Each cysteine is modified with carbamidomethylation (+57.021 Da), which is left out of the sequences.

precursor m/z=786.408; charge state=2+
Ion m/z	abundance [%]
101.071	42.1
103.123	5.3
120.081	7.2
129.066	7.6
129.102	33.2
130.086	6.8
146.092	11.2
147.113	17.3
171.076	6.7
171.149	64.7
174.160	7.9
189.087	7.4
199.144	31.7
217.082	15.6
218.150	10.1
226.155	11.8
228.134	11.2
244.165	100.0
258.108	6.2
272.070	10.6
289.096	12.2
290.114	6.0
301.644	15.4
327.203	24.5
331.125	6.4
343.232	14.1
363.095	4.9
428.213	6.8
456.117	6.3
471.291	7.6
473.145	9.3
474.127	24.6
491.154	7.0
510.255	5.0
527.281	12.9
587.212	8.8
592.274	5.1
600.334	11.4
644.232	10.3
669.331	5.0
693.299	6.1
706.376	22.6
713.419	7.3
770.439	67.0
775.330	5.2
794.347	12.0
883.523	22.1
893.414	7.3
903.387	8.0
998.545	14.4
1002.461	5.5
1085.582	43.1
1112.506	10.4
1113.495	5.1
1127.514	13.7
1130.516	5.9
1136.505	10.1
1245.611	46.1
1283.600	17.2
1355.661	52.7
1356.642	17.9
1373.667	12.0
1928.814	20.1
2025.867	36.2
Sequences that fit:
1) VVQCSDIGLEQVPK (99%)
Chemical formula: C67H114N18O23S
Calculated monoisotopic mass: 1570.8025 Da
Intensity explained: 64%
Cleavages seen: 12 of 13
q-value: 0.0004
Fragment annotation: y1+ (147.113); y2+ (244.165); y3+ (343.232); y4+ (471.291); y5+ (600.334); y6+ (713.419); y7+ (770.439); y8+ (883.523); y9+ (998.545); y10+ (1085.582); y11+ (1245.611); y12+ (1373.667); b2+ (199.144); b3+ (327.203); y1-H2O+ (129.102); y1-NH3+ (130.086); y2-H2O+ (226.155); y12-H2O+ (1355.661); y12-NH3+ (1356.642); a2+ (171.149); int(VQ) (228.134); int(EQ) (258.108); int(QC) (289.096); int(CSD) (363.095); int(GLEQ) (428.213); int(QCSD) (491.154); imm. Q (101.071)

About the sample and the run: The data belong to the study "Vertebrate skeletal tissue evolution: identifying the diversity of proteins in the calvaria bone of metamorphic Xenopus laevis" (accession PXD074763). Species: Xenopus laevis. Sample conditions: material: calvaria bone (frontoparietal); time: stage NF60 (metamorphic tadpole). The peptides come from proteins digested with trypsin. Spectra were acquired on Q Exactive HF-X. These are deconvoluted peaks, so an ion of higher charge, the precursor included, can appear at its 1+ m/z.